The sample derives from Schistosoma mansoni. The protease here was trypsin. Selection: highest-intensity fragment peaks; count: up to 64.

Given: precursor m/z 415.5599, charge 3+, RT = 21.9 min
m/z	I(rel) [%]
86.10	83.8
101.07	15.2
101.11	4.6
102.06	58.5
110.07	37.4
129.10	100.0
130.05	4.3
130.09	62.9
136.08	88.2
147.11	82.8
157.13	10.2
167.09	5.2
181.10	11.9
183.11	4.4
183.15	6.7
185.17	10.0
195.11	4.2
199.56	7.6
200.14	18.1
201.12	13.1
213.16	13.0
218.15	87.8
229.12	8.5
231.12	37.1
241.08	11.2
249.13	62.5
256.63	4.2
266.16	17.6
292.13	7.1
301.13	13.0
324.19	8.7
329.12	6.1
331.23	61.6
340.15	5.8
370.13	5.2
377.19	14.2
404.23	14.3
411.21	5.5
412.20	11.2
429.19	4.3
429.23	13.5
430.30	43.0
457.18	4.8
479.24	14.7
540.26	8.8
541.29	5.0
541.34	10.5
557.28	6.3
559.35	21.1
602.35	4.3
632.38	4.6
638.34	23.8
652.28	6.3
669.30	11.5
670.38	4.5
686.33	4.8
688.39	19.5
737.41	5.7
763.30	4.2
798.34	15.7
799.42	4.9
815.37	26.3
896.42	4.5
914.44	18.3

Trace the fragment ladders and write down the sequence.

The precursor m/z of 415.5599 at charge 3+ translates to a neutral mass of 1243.658 Da.

y ladder, read from the C-terminal end, beginning with water plus a proton (19.018):
y1 147.11: +128.09 = K
y2 218.15: +71.04 = A
y3 331.23: +113.08 = L/I
y4 430.30: +99.07 = V
y5 559.35: +129.05 = E
y6 688.39: +129.04 = E
Mass difference, last y ion to MH+: 556.28 = a gap, not read here

b ions, from the N-terminus, starting at a proton (1.007):
b2 266.16: +265.15 = a gap, perhaps H + K
b3 429.23: +163.07 = Y
b4 557.28: +128.05 = Q
b5 686.33: +129.05 = E
b6 815.37: +129.04 = E
b7 914.44: +99.07 = V
From: last b ion; to: whole peptide (MH+ - H2O); difference: 312.21 = perhaps R + R

Together the steps give [gap 265.15]YQEEVLAK, with each open stretch written as its mass. Any L could be I.

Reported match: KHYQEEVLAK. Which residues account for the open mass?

KH accounts for the 265.15 gap (calc. 265.154).
Whole peptide: calculated 1243.656 Da, measured 1243.658.

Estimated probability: 99%
Fragment annotation: 147.11 y1 +K, 218.15 y2 +A, 331.23 y3 +L, 430.30 y4 +V, 559.35 y5 +E, 688.39 y6 +E, 266.16 b2 +KH, 429.23 b3 +Y, 557.28 b4 +Q, 686.33 b5 +E, 815.37 b6 +E, 914.44 b7 +V, 129.10 y1-H2O, 130.09 y1-NH3, 200.14 y2-H2O, 201.12 y2-NH3, 541.34 y5-H2O, 670.38 y6-H2O, 799.42 y7-NH3, 249.13 b2-NH3, 411.21 b3-H2O, 412.20 b3-NH3, 540.26 b4-NH3, 669.30 b5-NH3, 798.34 b6-NH3, 896.42 b7-H2O, 101.11 a1, 185.17 int(VL-CO), 213.16 int(VL), 229.12 int(EV), 292.13 int(YQ), 301.13 int(HY), 429.19 int(HYQ), 86.10 Imm-L/I, 101.07 Imm-Q, 102.06 Imm-E, 110.07 Imm-H, 136.08 Imm-Y
Probable co-eluting peptide: KGNPIVPHTAGR, 3+, precursor 416.24. Ions: 404.23 y4, 541.29 y5, 638.34 y6, 737.41 y7